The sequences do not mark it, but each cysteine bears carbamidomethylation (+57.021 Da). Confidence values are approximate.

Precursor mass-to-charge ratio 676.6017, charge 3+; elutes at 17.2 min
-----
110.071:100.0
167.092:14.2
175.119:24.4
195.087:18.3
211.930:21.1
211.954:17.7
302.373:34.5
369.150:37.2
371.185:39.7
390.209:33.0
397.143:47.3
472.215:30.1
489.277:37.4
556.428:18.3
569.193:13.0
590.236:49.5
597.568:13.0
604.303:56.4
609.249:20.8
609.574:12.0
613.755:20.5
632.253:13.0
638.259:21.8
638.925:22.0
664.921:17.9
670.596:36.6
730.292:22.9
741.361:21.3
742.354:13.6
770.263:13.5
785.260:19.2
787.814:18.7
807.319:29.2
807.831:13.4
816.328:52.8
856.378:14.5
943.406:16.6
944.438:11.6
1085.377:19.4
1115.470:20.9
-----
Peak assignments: 110.071 = immonium H; 604.303 = y5; 816.328 = y15^2; 590.236 = y16^3; 397.143 = b4; 371.185 = y6^2; 489.277 = y4; 369.150 = a4; 670.596 = parent-H2O^3; 390.209 = y3; 472.215 = y8^2; 807.319 = y15-H2O^2; 175.119 = y1; 638.259 = y18^3; 741.361 = y6; 1115.470 = y10; 609.249 = y17^3; 613.755 = y11-NH3^2; 1085.377 = b11; 785.260 = b8; 787.814 = y14^2; 195.087 = int GH; 856.378 = y7; 167.092 = int GH-CO; 742.354 = y6 13C; 770.263 = b15^2; 807.831 = y15-H2O^2 13C; 569.193 = b6; 609.574 = y17^3 13C
What it could be:
#1 DSGHGDSEQGDSDHDVTNR (confident, 99%)
Modifications: none
Precursor error: -0.8 ppm
Share of listed intensity explained: 80%
Bond coverage: 15 of 18
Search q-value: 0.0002
Measured neutral mass: 2026.783 Da
Stretches of unproven order: S7-E8, G10-D11, T17-N18

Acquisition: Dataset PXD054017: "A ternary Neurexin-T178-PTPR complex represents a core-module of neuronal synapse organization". Species listed for the study: Mus musculus and Rattus norvegicus. Recorded for this sample: material: brain membrane fraction; treatment: none (input membranes); method: Q Exactive HF-X, HCD top25. The sample was digested using trypsin. The peptide ions were fragmented by HCD.